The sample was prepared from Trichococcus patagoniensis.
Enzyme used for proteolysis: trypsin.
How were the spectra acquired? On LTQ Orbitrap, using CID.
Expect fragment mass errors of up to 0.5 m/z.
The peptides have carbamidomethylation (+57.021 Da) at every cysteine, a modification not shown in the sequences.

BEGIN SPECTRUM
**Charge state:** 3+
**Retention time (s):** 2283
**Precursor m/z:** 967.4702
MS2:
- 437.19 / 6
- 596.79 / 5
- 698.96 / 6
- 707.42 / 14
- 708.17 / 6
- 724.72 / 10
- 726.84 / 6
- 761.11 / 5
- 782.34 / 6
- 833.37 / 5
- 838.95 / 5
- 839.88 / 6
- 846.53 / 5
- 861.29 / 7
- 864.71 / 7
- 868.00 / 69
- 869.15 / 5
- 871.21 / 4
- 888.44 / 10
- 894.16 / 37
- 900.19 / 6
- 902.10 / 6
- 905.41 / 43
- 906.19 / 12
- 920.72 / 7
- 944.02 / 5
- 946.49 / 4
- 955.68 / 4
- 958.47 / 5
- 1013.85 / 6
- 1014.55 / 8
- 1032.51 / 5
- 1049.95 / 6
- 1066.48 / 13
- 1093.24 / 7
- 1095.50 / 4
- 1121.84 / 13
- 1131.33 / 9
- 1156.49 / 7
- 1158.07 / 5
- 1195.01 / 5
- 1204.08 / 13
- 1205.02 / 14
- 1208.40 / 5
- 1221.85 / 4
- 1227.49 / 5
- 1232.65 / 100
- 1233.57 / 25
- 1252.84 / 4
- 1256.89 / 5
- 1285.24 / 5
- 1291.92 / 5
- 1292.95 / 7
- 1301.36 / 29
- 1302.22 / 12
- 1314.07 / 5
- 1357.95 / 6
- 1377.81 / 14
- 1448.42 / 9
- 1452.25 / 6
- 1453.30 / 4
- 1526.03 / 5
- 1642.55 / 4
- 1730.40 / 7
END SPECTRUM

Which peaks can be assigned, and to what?
ion	m/z
y10	1014.55
y13 +YDR	1448.42
y13 2+	724.72
y14 2+ +D	782.34
y18 2+	1066.48
y21 2+ +GFQ	1232.65
y22 2+ +H	1301.36
y22 3+	868.00
y23 3+ +L	905.41
b4	437.19
b10	1208.40
b12 +ED	1452.25
b12 2+	726.84
b14 +YD	1730.40
b19 2+	1156.49
b24 2+	1377.81
y9-NH3	900.19
y19-NH3 2+ or y19-H2O 2+	1121.84
y20 2+ or b20-H2O 2+	1204.08
b12 13C	1453.30

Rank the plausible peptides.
{"SVLHGFQFYEEDYDRPISQLSGGQK": "secure, 99%"}

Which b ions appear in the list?
b4, b10, b12, b14, b19 and b24.

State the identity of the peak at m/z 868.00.
At m/z 868.00: y22 3+, corresponding to the last 22 residues (HGFQFYEEDYDRPISQLSGGQK), charge 3+.

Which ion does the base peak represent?
The peak at m/z 1232.65 is assigned to y21 2+, which represents the last 21 residues (GFQFYEEDYDRPISQLSGGQK), charge 2+.